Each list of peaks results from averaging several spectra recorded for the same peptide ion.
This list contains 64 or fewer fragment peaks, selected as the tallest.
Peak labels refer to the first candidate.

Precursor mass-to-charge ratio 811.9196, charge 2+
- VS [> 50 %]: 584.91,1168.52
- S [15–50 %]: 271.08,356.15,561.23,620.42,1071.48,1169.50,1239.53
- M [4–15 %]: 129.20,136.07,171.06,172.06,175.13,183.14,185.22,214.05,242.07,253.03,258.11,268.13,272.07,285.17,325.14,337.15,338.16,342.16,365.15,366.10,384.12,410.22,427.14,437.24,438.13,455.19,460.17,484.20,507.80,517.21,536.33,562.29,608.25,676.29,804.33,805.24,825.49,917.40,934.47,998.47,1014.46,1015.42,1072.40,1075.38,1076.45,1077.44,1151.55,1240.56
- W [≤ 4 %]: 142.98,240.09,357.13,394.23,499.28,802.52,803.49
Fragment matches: 175.13 = y(1), 214.05 = b(2), 253.03 = b(3)-H2O, 271.08 = b(3), 356.15 = a(4), 384.12 = b(4), 427.14 = a(5), 437.24 = b(5)-H2O, 438.13 = b(5)-NH3, 455.19 = b(5), 460.17 = y(4), 507.80 = y(9)^2, 536.33 = y(10)^2, 561.23 = y(5), 562.29 = y(5) iso1, 584.91 = y(11)^2, 620.42 = y(12)^2, 676.29 = y(6), 804.33 = y(7), 805.24 = y(7) iso1, 917.40 = y(8), 1014.46 = y(9), 1015.42 = y(9) iso1, 1071.48 = y(10), 1072.40 = y(10) iso1, 1151.55 = y(11)-NH3, 1168.52 = y(11), 1169.50 = y(11) iso1, 1239.53 = y(12), 1240.56 = y(12) iso1
Peptide candidates:
1) VNGIAPGPIQDTPGMR (prob. 99%)
Chemical formula: C69H115N21O22S | Residues whose order the peaks leave open: V1-N2, P13-M15

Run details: Taxon: Zea mays. Fragmentation technique: HCD. The fragment scans are low resolution (about ±0.5 m/z).